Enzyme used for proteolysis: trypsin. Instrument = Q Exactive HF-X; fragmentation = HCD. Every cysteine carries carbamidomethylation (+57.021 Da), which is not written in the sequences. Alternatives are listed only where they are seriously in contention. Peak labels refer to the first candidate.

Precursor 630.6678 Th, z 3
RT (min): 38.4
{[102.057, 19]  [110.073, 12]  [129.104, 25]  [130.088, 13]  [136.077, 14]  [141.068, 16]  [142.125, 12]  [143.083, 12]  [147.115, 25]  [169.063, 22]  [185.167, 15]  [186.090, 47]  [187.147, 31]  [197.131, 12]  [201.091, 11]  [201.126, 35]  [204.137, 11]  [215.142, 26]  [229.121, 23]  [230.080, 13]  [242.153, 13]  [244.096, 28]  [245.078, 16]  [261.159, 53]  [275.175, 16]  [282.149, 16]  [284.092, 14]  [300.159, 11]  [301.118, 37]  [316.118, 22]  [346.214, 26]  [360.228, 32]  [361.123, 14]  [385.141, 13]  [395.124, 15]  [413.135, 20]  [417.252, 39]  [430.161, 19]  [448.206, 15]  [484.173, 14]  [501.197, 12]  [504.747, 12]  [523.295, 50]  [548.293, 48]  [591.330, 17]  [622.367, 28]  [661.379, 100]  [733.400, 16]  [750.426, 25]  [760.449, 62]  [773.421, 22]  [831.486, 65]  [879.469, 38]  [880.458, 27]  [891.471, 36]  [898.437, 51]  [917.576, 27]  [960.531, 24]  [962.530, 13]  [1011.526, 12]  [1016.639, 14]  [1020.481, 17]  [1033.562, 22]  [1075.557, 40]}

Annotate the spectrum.
E immonium 102.057, H immonium 110.073, y1-H2O 129.104, y1-NH3 130.088, Y immonium 136.077, y1 147.115, a2 187.147, b2-H2O 197.131, y2 204.137, b2 215.142, y3 261.159, y4 360.228, y5 523.295, y6 622.367, y7-NH3 733.400, y7 750.426, y8 879.469, b8 898.437, b9 1011.526

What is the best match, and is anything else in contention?
LTTTHTNEIEQVYVGGK
Confidence in the match: 99%
Runners-up: none
Apparently also in the isolation window: ANDEAVLMAAQK [z=2] - b2 186.090, y2 275.175, b3 301.118, y3 346.214, y4 417.252, b4 430.161, b5 501.197, y5 548.293, y6 661.379, y7 760.449, y8 831.486, y9 960.531, y10 1075.557